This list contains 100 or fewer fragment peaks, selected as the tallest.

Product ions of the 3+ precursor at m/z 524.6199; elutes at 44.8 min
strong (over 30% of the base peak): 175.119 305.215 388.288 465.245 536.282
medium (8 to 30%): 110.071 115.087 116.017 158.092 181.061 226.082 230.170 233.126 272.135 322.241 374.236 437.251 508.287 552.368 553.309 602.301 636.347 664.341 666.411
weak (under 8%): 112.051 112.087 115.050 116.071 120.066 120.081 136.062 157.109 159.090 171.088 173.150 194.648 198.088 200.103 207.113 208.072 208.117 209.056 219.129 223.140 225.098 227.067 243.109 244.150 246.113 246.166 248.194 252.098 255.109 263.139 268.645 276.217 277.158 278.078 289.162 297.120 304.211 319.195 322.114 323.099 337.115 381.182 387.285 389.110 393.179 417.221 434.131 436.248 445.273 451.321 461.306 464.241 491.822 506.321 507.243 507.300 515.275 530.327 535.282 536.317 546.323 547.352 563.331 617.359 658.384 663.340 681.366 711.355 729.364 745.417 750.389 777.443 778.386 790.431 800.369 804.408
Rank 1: [+304.2071]-C[+57.0215]AQNQNK[+304.2071]T, confident
Calculated mass: 1570.8383 Da; Matched intensity: 40%; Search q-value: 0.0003; From protein: ATP synthase mitochondrial F1 complex assembly factor 1 (ATPAF1, Q5TC12); Location: 321-328; Protein's organism: Homo sapiens; Precursor neutral mass: 1570.838 Da
Peak annotations: 120.066 [y1], 305.215 [intact tag], 437.251 [a1], 465.245 [b1], 508.287 [a2], 536.282 [b2], 552.368 [y2], 636.347 [a3], 664.341 [b3], 666.411 [y3], 750.389 [a4], 777.443 [y4-NH3], 778.386 [b4]

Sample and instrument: The sample was taken from Homo sapiens. Peptides were produced with trypsin as the protease. Instrument: Orbitrap Exploris 480; fragmentation: HCD.